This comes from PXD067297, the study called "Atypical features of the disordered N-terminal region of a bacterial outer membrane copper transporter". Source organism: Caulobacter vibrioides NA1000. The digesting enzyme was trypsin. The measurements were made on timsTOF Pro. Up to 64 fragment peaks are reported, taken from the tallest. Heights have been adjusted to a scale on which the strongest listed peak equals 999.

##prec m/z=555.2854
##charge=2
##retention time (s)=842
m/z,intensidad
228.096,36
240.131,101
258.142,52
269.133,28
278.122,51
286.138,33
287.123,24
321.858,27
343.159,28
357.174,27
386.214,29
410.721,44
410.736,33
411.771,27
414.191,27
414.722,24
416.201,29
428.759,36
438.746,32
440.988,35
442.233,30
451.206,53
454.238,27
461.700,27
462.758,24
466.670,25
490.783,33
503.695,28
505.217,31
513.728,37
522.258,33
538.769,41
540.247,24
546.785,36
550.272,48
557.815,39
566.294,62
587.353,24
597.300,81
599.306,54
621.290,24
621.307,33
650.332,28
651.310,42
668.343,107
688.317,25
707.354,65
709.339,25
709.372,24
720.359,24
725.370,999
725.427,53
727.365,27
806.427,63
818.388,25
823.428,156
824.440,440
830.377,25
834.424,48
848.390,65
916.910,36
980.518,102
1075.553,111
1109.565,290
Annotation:
597.30  y6
668.34  y7 +A
725.37  y8 +G
824.44  y9 +V
980.52  y11 +GV
286.14  b3 +EGV
442.23  b5 +VG
651.31  y7-NH3
566.29  b7-H2O
818.39  b9-NH3
258.14  a3
546.79  p-NH3²⁺
1109.57  p
Shortlist:
1. EGVVGAANHAGK, probability 0.90
Mods: none; Elemental formula: C46H76N16O16; Theoretical neutral mass: 1108.5625 Da; Precursor mass error: -5.6 ppm; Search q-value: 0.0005; Organism: Caulobacter vibrioides; Neutral mass: 1108.556 Da; Order not shown by the fragments: G2-V3, A7-K12